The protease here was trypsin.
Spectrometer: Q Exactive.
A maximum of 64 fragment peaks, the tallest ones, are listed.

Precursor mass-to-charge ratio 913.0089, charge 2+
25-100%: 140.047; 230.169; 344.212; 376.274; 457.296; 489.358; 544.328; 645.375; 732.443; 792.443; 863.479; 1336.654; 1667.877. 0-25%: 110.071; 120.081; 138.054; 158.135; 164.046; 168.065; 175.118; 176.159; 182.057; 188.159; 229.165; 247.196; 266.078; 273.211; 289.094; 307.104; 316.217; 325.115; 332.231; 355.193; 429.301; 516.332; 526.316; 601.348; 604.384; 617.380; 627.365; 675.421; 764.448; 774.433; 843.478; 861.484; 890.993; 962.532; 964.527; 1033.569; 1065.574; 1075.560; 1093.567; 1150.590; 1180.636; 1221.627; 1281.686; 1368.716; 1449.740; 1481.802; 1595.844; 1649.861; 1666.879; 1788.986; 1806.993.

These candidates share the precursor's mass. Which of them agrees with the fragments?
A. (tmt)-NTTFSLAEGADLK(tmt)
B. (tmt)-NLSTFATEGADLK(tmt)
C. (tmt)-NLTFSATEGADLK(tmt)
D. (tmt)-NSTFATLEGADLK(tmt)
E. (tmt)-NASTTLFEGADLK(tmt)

Answer: B, (tmt)-NLSTFATEGADLK(tmt). Matching the b and y ions to the spectrum gives 14 for A, 24 for B, 20 for C, 14 for D and 14 for E.

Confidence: confident
Assigned peaks: {"y2": 489.358, "intact tag": 230.169, "b1": 344.212, "y1": 376.274, "b11": 1336.654, "b2": 457.296, "y5": 732.443, "b3": 544.328, "b5": 792.443, "b4": 645.375, "b6": 863.479, "y8": 1033.569, "y7": 962.532, "a2": 429.301, "y11": 1368.716, "y9": 1180.636, "b8": 1093.567, "b7": 964.527, "y3": 604.384, "y6": 861.484, "y10": 1281.686, "a1": 316.217, "a5": 764.448, "b4-H2O": 627.365, "b5-H2O": 774.433, "b12": 1449.740, "b9": 1150.590, "y12": 1481.802, "y4": 675.421, "a4": 617.380, "b10": 1221.627, "b8-H2O": 1075.560, "Imm-F": 120.081, "a3": 516.332, "b3-H2O": 526.316, "a8": 1065.574, "y6-H2O": 843.478}